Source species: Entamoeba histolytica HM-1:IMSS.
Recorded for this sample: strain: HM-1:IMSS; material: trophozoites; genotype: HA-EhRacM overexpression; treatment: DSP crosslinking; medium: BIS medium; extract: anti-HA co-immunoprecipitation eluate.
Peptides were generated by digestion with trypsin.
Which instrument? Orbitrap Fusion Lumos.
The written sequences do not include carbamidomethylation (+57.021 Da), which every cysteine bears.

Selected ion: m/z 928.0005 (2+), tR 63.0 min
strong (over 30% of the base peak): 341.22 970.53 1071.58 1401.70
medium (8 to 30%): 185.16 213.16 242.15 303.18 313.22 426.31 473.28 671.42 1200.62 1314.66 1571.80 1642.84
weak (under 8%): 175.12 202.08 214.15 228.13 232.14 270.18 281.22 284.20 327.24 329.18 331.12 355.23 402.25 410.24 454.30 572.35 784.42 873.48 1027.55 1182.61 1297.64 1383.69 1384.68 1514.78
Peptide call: VIAGISNETPSDVVAVAGR (99%)
Mods: none
Chemical formula: C79H135N23O28
Precursor mass error: +0.9 ppm
Explained intensity: 96%
Backbone bonds with an ion: 16 of 18
Protein match: Small ribosomal subunit protein uS2 (EHI_081410, C4M5A0)
Organism: Entamoeba histolytica
Neutral mass: 1853.986 Da
Residues whose order the peaks leave open: V1-I2, S11-D12
Peak labels: 175.12 -> y(1); 185.16 -> a(2); 202.08 -> int SN; 213.16 -> b(2); 228.13 -> int VAG; 232.14 -> y(2); 242.15 -> int IAG; 270.18 -> int VVA; 284.20 -> b(3); 303.18 -> y(3); 313.22 -> a(4); 329.18 -> int AGIS; 331.12 -> int SNE; 341.22 -> b(4); 355.23 -> int IAGI; 402.25 -> y(4); 426.31 -> a(5); 454.30 -> b(5); 473.28 -> y(5); 572.35 -> y(6); 671.42 -> y(7); 784.42 -> b(8); 873.48 -> y(9); 970.53 -> y(10); 1071.58 -> y(11); 1182.61 -> y(12)-18; 1200.62 -> y(12); 1297.64 -> y(13)-17; 1314.66 -> y(13); 1383.69 -> y(14)-18; 1384.68 -> y(14)-17; 1401.70 -> y(14); 1514.78 -> y(15); 1571.80 -> y(16); 1642.84 -> y(17)